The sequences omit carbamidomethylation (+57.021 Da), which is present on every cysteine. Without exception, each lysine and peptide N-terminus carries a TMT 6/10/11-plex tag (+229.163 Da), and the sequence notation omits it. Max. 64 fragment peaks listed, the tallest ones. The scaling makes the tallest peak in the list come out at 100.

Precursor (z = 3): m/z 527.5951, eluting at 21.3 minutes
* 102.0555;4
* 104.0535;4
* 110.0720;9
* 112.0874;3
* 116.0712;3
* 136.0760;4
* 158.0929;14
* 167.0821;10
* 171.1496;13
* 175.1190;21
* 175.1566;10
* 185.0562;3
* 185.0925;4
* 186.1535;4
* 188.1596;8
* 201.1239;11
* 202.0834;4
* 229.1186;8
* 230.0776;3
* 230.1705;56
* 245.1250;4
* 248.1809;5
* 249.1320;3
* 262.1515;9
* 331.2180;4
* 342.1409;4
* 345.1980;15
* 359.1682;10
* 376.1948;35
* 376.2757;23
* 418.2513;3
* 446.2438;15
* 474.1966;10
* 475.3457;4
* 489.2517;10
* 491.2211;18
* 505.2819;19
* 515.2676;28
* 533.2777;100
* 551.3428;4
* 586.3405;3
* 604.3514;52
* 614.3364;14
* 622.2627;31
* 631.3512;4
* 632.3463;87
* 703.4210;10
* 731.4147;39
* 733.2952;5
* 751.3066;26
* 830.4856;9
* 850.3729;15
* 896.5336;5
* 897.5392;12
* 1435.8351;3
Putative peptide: DTSVVVEMDNSR
Conf.: confident
Close rivals: nothing close
Formula: C61[13C]4H110N17[15N]O25S; Monoisotopic mass: 1579.7715 Da; Bonds covered: 11 of 11; Precursor neutral mass: 1579.763 Da
Annotation:
  175.1190 y1
  262.1515 y2
  376.1948 y3
  491.2211 y4
  622.2627 y5
  751.3066 y6
  850.3729 y7
  345.1980 b1
  446.2438 b2
  533.2777 b3
  632.3463 b4
  731.4147 b5
  830.4856 b6
  158.0929 y1-NH3
  245.1250 y2-NH3
  359.1682 y3-NH3
  474.1966 y4-NH3
  733.2952 y6-H2O
  515.2676 b3-H2O
  614.3364 b4-H2O
  418.2513 a2
  505.2819 a3
  604.3514 a4
  703.4210 a5
  201.1239 internal-VE-CO
  202.0834 internal-NS
  229.1186 internal-VE
  230.0776 internal-DN
  102.0555 imm E
  104.0535 imm M
  112.0874 imm R-NH3
  230.1705 tag ion

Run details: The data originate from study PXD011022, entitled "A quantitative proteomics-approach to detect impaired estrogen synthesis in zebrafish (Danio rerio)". This sample is of Danio rerio origin. Tissue homogenized in urea/thiourea/CHAPS/TEAB; TCEP reduction, iodoacetamide alkylation, overnight trypsin digestion; TMT-6plex labelling and pooling; nanoLC gradient 5–95% acetonitrile, data-dependent acquisition on Q Exactive. Recorded for this sample: material: testis; time: 21 days exposure. The sample was digested using trypsin. Note that the instrument was Q Exactive.